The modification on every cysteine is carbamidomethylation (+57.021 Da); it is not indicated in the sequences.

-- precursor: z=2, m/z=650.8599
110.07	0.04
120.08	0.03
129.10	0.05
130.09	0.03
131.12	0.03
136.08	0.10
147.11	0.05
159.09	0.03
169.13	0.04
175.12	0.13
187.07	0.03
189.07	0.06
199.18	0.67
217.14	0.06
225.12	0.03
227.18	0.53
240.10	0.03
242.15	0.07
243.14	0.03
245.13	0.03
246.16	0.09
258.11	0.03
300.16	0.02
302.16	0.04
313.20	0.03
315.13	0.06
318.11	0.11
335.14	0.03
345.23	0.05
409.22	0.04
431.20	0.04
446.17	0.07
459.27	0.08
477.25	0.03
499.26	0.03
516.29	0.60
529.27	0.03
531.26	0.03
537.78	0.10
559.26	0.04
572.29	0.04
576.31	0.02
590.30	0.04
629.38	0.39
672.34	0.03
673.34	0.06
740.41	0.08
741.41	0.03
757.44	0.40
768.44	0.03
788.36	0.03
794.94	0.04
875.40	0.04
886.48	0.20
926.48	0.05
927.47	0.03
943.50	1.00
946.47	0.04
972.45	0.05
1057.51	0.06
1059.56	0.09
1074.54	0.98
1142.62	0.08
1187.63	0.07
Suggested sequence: LLMGEQLGNVAR - 99%
Mods: none
Calculated monoisotopic mass: 1299.6969 Da
Precursor error: +6.4 ppm
Explained intensity: 82%
Bonds covered: 11 of 11
Protein match: Protein FAM3B (FAM3B, P58499)
Residues the ladder does not order: none
Fragment matches: 943.50 (y9), 1074.54 (y10), 199.18 (a2), 516.29 (y5), 227.18 (b2), 757.44 (y7), 629.38 (y6), 886.48 (y8), 175.12 (y1), 318.11 (MGE internal), 537.78 (y10(2+)), 246.16 (y2), 740.41 (y7-17), 459.27 (y4), 242.15 (QL internal), 446.17 (MGEQ internal), 1187.63 (y11), 1057.51 (y10-17), 315.13 (GEQ internal), 189.07 (MG internal), 217.14 (LM-28 internal), 926.48 (y9-17), 345.23 (y3), 431.20 (LMGE internal), 302.16 (LMG internal), 245.13 (LM internal), 672.34 (b6), 187.07 (GE internal), 240.10 (EQ-18 internal), 258.11 (EQ internal), 499.26 (y5-17)

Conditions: The biological source of the sample is Homo sapiens. The peptide ions were fragmented by HCD.